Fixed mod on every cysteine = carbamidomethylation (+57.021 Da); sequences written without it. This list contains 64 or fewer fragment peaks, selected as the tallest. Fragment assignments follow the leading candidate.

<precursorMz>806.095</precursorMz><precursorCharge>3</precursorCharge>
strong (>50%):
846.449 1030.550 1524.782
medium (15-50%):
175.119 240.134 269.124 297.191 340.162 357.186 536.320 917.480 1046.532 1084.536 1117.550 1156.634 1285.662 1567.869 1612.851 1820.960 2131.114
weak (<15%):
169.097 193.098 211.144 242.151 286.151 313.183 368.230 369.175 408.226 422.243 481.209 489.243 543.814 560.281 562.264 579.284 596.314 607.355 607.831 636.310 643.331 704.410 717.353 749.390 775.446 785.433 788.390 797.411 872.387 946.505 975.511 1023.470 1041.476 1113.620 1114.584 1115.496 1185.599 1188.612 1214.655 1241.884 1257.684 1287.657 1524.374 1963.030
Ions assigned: 175.119 = y1, 489.243 = y5, 636.310 = y6, 749.390 = y7, 846.449 = y8, 917.480 = y9, 1046.532 = y10, 1117.550 = y11, 1188.612 = y12, 1285.662 = y13, 643.331 = y13++, 1524.782 = y16, 1820.960 = y19, 946.505 = y20++, 1963.030 = y21, 1030.550 = y22++, 2131.114 = y23, 286.151 = b2, 357.186 = b3, 596.314 = b6, 269.124 = b2-NH3, 340.162 = b3-NH3, 579.284 = b6-NH3, 1113.620 = b12-H2O, 1114.584 = b12-NH3, 169.097 = internal-AP, 211.144 = internal-PI, 240.134 = internal-APA, 297.191 = internal-PAK, 368.230 = internal-APAK, 369.175 = internal-PAAE, 408.226 = internal-PAAPA, 536.320 = internal-PAAPAK
Possible peptides: {"K(+43.01)NAPAAPAKPAAPAAEAPIFAAGDR": "85%"}
PTMs: carbamylation on K1
Molecular formula: C107H170N32O32
Calculated monoisotopic mass: 2415.2659 Da
Matched intensity: 74%
Bonds covered: 16 of 24
From protein: Dihydrolipoyllysine-residue succinyltransferase component of 2-oxoglutarate dehydrogenase complex (sucB, Q9I3D2)

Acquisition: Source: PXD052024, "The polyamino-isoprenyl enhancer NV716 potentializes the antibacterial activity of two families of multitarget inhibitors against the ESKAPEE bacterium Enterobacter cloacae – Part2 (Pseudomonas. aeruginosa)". The specimen is from Pseudomonas aeruginosa BWHPSA046. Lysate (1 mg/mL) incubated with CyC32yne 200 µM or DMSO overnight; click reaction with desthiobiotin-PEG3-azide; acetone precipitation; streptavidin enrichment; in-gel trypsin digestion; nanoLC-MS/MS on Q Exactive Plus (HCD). Conditions of this sample: strain: PAO1; material: total cell lysate; extract: streptavidin enrichment of desthiobiotin-clicked proteins. Digested with trypsin. Measured on Q Exactive Plus. Peaks come from MaxQuant's processed lists, in which most multiply charged fragments are given as 1+.